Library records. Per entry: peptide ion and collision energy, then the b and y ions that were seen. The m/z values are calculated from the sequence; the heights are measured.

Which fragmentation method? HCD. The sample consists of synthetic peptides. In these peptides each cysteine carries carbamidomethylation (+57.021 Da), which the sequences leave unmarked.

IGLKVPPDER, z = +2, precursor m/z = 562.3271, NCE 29
175.119;14.5 y1
284.197;4.3 b3
304.162;38.0 y2
307.151;3.8 y5 2+
412.292;17.4 b4
505.785;10.6 y9 2+
511.360;39.3 b5
516.241;4.1 y4
613.294;100.0 y5
712.362;30.4 y6
820.493;11.4 b8
840.457;8.1 y7

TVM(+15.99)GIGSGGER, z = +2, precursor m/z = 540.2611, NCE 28
175.119;2.8 y1
201.123;30.0 b2
304.162;0.3 y2
338.175;0.8 y7 2+
348.159;14.5 b3
361.183;2.0 y3
405.180;12.2 b4
418.204;7.8 y4
440.203;77.1 y9 2+
489.737;10.0 y10 2+
505.237;11.5 y5
518.264;6.2 b5
562.258;100.0 y6
575.286;0.8 b6
675.342;12.8 y7
732.363;68.0 y8
879.399;78.4 y9
978.467;0.5 y10

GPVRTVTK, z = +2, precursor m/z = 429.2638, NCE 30
147.113;68.7 y1
155.081;1.6 b2
248.160;35.6 y2
254.150;1.9 b3
305.687;1.7 b6 2+
356.211;3.5 b7 2+
610.367;100.0 b6
711.415;48.0 b7

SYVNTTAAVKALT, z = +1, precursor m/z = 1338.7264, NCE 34
120.066;8.4 y1
251.103;51.2 b2
350.171;35.7 b3
432.282;53.5 y4
464.214;15.0 b4
531.350;18.1 y5
565.262;23.4 b5
737.346;29.7 b7
808.384;45.8 b8
907.452;17.8 b9
1106.584;100.0 b11
1219.668;25.5 b12

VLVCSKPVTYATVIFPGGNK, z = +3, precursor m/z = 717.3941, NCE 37
147.113;3.2 y1
213.160;47.4 b2
236.629;1.7 y5 2+
261.156;5.3 y2
310.164;0.6 y6 2+
312.228;6.4 b3
318.177;5.5 y3
375.199;9.5 y4
472.251;100.0 y5
472.259;100.0 b4
559.291;1.6 b5
574.313;1.1 b10 2+
609.831;1.0 b11 2+
619.320;38.4 y6
660.355;1.8 b12 2+
687.386;3.1 b6
732.398;23.8 y14 2+
732.404;23.8 y7
784.439;0.8 b7
831.472;7.8 y8
883.507;1.8 b8
919.977;0.7 y17 2+
932.520;8.0 y9
984.555;3.8 b9
1003.557;2.7 y10
1147.618;1.1 b10
1166.620;1.1 y11
1218.655;1.0 b11
1267.668;1.1 y12
1319.703;0.7 b12
1463.789;2.4 y14

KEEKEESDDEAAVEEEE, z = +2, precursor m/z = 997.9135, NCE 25
148.060;17.5 y1
258.145;2.2 b2
277.103;24.5 y2
387.187;6.7 b3
406.146;19.2 y3
515.282;10.3 b4
535.188;40.9 y4
545.730;1.3 b9 2+
610.252;2.3 b10 2+
634.257;24.3 y5
644.325;7.7 b5
645.770;9.3 b11 2+
681.289;43.1 b12 2+
705.294;14.0 y6
730.823;38.5 b13 2+
773.368;15.9 b6
776.331;7.3 y7
795.344;57.9 b14 2+
859.866;79.3 b15 2+
905.373;7.0 y8
924.387;100.0 b16 2+
933.866;4.3 y16 2+
975.427;21.6 b8
1020.400;3.9 y9
1090.453;17.5 b9
1219.496;16.1 b10
1222.459;2.4 y11
1290.533;23.7 b11
1351.502;1.6 y12
1361.570;34.6 b12
1460.639;54.5 b13
1589.681;18.7 b14
1608.640;1.9 y14
1718.724;6.2 b15

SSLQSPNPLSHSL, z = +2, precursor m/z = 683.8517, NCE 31
110.071;16.0 immonium H
132.102;3.3 y1
175.071;16.3 b2
219.134;3.5 y2
288.155;13.2 b3
356.193;20.4 y3
416.214;13.3 b4
432.732;8.1 y8 2+
443.225;23.6 y4
476.248;3.7 y9 2+
503.246;18.5 b5
540.278;3.3 y10 2+
653.362;78.9 y6
767.405;13.8 y7
864.457;100.0 y8
951.489;91.5 y9
1079.548;11.5 y10
1192.632;3.5 y11

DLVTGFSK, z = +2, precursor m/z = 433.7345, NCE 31
147.113;7.7 y1
229.118;72.8 b2
234.145;44.0 y2
270.145;0.7 y5 2+
319.679;1.2 y6 2+
328.187;4.4 b3
376.221;0.2 y7 2+
381.213;14.6 y3
429.234;1.4 b4
438.235;35.4 y4
539.282;100.0 y5
638.351;96.6 y6
751.435;0.5 y7